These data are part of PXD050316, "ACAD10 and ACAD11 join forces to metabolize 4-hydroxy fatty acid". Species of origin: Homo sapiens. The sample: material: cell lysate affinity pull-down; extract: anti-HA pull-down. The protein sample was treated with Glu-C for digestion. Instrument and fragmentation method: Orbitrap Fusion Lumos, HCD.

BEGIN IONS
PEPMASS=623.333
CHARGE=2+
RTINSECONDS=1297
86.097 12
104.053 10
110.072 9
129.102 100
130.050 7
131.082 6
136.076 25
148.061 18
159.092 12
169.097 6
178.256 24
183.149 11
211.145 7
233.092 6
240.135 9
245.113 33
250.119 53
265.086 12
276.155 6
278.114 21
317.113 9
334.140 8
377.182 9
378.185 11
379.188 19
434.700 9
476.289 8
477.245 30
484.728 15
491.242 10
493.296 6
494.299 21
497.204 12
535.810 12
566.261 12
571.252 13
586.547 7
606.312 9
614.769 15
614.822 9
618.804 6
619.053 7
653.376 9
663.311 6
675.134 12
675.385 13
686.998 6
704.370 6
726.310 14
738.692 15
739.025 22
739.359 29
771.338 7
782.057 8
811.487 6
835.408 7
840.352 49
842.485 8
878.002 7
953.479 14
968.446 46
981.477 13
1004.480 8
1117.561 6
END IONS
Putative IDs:
1. KLNVQKSNWE | good, 90%
Monoisotopic mass: 1244.6513 Da | Matched intensity: 9% | Bond coverage: 5 of 9 | Measured neutral mass: 1244.651 Da | Termini: one end was not made by the enzyme | Residues whose order the peaks leave open: N3-Q5, K6-N8
Fragment annotation: y1 at 148.061; y2 at 334.140; y5 at 663.311; y8 at 1004.480; y9 at 1117.561; y1-H2O at 130.050; parent-NH3++ at 614.822; L/I immonium at 86.097; W immonium at 159.092